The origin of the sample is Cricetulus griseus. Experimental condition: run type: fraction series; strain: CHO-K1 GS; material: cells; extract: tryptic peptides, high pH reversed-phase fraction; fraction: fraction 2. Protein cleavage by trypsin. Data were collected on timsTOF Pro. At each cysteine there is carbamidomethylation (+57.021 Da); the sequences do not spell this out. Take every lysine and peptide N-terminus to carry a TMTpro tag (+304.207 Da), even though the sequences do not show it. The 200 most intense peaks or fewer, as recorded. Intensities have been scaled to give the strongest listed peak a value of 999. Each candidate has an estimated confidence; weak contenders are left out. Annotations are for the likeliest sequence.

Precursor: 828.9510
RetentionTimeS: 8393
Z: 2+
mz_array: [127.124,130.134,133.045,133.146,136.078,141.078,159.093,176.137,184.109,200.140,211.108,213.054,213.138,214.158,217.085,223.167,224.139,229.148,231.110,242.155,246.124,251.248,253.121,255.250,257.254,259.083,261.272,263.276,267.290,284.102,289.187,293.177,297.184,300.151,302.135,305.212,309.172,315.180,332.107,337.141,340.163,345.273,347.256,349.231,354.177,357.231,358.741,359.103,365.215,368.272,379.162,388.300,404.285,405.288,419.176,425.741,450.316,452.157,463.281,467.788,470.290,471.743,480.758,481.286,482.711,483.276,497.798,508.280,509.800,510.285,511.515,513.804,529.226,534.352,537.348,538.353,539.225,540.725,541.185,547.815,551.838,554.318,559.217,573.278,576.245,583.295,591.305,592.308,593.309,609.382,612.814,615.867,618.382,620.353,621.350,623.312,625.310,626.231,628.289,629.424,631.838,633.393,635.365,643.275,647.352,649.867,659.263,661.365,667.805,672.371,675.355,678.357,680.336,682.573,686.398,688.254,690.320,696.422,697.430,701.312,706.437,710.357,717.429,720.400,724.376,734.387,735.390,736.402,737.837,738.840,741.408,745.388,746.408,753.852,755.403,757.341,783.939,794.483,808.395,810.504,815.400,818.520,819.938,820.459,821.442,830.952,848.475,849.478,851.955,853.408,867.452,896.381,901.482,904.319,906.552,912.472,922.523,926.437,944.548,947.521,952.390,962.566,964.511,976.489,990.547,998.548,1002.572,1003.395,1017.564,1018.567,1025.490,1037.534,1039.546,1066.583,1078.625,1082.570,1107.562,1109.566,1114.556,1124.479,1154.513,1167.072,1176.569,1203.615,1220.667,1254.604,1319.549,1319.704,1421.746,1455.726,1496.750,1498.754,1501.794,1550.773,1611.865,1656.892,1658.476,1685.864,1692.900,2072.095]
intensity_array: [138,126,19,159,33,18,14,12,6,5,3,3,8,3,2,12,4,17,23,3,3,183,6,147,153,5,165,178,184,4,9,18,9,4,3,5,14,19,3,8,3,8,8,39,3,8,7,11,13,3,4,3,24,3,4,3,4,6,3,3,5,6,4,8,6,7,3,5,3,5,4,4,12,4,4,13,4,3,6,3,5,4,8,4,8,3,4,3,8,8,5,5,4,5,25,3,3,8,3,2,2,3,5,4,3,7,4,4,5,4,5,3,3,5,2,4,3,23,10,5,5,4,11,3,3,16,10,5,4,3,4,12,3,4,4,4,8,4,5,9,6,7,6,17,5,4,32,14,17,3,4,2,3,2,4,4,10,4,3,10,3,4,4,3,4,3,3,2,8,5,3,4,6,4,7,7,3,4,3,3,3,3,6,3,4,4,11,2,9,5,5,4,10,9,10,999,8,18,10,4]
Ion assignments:
y5	710.357
y7	922.523
y8	1037.534
b1	404.285
b3	620.353
b5	848.475
b6	947.521
b7	1107.562
b8	1220.667
b9	1319.704
p-H2O++	819.938
p	1656.892
Y immonium	136.078
whole tag	305.212
tag reporter	127.124
tag reporter	130.134
tag reporter	133.146
b1 iso1	405.288
b5 iso1	849.478
Proposed sequence: VTDDLVCLVYR (prob. 90%)
Modified residues: only the fixed ones | Molecular formula: C67[13C]7H122N16[15N]2O22S | Calculated monoisotopic mass: 1655.8877 Da | Precursor error: -0.2 ppm | Matched intensity: 43% | Bonds covered: 8 of 10 | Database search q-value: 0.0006 | From protein: Signal recognition particle 9 kDa protein (Srp9, A0A8C2LNB1) | Position in protein: 42-52 | Species: Cricetulus griseus | Observed mass: 1655.887 Da